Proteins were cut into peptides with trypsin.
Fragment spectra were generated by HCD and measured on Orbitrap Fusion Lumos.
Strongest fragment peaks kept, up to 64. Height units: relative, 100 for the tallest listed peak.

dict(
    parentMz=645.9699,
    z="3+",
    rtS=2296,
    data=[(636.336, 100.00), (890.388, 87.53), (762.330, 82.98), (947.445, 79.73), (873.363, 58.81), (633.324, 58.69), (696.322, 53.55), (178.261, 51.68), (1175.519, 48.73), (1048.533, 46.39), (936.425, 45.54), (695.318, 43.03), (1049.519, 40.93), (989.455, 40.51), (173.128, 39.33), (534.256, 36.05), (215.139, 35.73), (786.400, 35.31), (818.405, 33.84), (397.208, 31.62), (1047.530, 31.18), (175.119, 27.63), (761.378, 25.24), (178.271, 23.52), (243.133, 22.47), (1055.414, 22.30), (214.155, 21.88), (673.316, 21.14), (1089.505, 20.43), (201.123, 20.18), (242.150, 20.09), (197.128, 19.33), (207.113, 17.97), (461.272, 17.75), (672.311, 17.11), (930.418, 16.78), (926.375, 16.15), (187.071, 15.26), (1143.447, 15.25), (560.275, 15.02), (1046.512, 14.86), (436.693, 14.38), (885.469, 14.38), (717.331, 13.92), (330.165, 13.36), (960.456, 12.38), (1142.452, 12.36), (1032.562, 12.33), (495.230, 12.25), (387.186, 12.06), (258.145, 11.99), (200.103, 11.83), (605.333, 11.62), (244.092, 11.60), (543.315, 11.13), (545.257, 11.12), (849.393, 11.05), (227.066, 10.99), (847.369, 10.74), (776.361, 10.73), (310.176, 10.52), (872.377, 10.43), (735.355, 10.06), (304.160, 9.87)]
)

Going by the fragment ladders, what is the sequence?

The 3+ precursor ion, m/z 645.9699, has neutral mass 1934.888 Da.

Starting from water plus a proton (19.018), the y series reads from the C-terminus:
y2 310.176: +291.158 = a gap that could be K + Y
y3 397.208: +87.032 = S
y4 560.275: +163.067 = Y
y6 762.330: +202.055 = a gap that could be D + S
y7 890.388: +128.058 = Q
y8 989.455: +99.067 = V
y? 1175.519: +186.064 = a gap that could be W, or A + D, or E + G
Going from the last y ion to the whole peptide (MH+): 760.38 = a gap of unknown composition

b series from the N-terminal end, starting value H+ (1.007):
b2 258.145: +257.138 = a gap that could be E + K, or R + T
b3 387.186: +129.041 = E
b4 534.256: +147.070 = F
b5 633.324: +99.068 = V
b6 761.378: +128.054 = Q
b7 818.405: +57.027 = G
b8 947.445: +129.040 = E
b9 1046.512: +99.067 = V

So far the sequence reads [257.138]EFVQGEVQ[202.055]YS[291.158], with masses in place of the unread parts.

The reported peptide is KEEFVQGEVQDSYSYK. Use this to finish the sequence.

257.138 = KE (calculated 257.138)
202.055 = DS (calculated 202.059)
291.158 = YK (calculated 291.158)
Total: 1934.890 Da calculated, 1934.888 Da from the precursor.

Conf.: very strong, 99%
Peak assignments: 187.071 internal-GE, 244.092 internal-QD, 258.145 b2, 310.176 y2, 387.186 b3, 397.208 y3, 436.693 y7-18^2, 495.230 y8^2, 534.256 b4, 560.275 y4, 633.324 b5, 761.378 b6, 762.330 y6, 818.405 b7, 872.377 y7-18, 873.363 y7-17, 890.388 y7, 930.418 b8-17, 947.445 b8, 989.455 y8, 1046.512 b9, 1175.519 y10